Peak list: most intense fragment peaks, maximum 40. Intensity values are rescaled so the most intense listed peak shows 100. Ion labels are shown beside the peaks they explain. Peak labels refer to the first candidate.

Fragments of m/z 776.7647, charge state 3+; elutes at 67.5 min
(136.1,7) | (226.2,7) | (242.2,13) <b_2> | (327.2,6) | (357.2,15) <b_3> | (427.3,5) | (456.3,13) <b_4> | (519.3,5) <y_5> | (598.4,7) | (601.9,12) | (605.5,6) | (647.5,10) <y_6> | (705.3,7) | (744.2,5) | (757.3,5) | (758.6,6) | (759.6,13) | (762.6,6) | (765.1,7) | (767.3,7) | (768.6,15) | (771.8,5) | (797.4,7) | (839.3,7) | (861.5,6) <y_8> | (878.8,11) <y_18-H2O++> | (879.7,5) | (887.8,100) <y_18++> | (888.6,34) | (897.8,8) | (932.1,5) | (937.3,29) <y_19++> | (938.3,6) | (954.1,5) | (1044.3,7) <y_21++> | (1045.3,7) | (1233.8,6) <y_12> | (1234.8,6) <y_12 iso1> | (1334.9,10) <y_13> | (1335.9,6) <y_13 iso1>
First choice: LQDVVPGATLTGTTLVDKGSVTR (prob. 99%)
Formula: C100H174N28O35
Error: +1.1 ppm
Protein match: SAG-related sequence SRS44 (SRS44, S8EZL1)
Position in protein: 447-469
Neutral mass: 2327.272 Da
Order not shown by the fragments: L1-Q2, P6-L10, G12-L15, V16-D17, G19-R23

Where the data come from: Sample organism: Toxoplasma gondii. The proteins had been digested by trypsin. MS/MS acquired on Orbitrap Eclipse. Fragment masses are of low resolution, good to about 0.5 m/z.